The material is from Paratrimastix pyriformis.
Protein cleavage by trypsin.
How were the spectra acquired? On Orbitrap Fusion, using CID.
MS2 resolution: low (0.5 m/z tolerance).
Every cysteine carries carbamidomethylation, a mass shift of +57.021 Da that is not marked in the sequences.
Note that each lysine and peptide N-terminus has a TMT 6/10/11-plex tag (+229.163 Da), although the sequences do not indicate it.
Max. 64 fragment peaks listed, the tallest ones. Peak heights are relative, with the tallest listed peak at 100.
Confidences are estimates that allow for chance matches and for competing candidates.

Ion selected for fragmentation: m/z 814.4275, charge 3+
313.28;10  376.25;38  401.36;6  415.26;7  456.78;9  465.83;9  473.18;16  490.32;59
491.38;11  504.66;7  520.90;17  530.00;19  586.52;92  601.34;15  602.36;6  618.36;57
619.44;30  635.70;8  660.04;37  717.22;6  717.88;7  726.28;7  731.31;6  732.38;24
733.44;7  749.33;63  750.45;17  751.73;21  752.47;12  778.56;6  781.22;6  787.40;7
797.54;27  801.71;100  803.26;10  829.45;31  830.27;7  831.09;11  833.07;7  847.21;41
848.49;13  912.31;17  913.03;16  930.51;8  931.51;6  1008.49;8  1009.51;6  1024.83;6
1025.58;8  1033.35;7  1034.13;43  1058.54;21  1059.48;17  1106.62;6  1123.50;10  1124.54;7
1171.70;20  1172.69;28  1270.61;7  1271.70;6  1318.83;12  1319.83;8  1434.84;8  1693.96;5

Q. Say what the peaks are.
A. 376.25 y1 +K, 618.36 y3 +QN, 749.33 y4 +M, 848.49 y5 +V, 1008.49 y6 +C, 504.66 y6 2+, 1123.50 y7 +D, 1270.61 y8 +F, 635.70 y8 2+, 829.45 b5, 415.26 b5 2+, 930.51 b6 +T, 465.83 b6 2+, 1058.54 b7 +Q, 530.00 b7 2+, 1171.70 b8 +I, 586.52 b8 2+, 1318.83 b9 +F, 660.04 b9 2+, 717.88 b10 2+ +D, 797.54 b11 2+ +C, 847.21 b12 2+ +V, 1033.35 b15 2+ +MQN, 731.31 y4-H2O, 732.38 y4-NH3, 473.18 y2-NH3 or b2-NH3, 490.32 y2 or b2, 601.34 b3-H2O or y3-NH3, 912.31 b13 2+ or y13 2+, 619.44 y3 isotope, 733.44 y4-NH3 isotope, 750.45 y4 isotope, 830.27 b5 isotope, 931.51 b6 isotope, 1009.51 y6 isotope, 1059.48 b7 isotope, 1124.54 y7 isotope, 1271.70 y8 isotope, 1319.83 b9 isotope

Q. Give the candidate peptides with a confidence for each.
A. IM[Oxidation]EPITQIFDCVMQNK [confident, 99%]

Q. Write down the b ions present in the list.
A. b5, b6, b7, b8, b9, b10, b11, b12 and b15.

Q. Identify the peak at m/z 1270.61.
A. The signal at m/z 1270.61 is annotated y8: the last 8 residues (FDCVMQNK), charge 1+.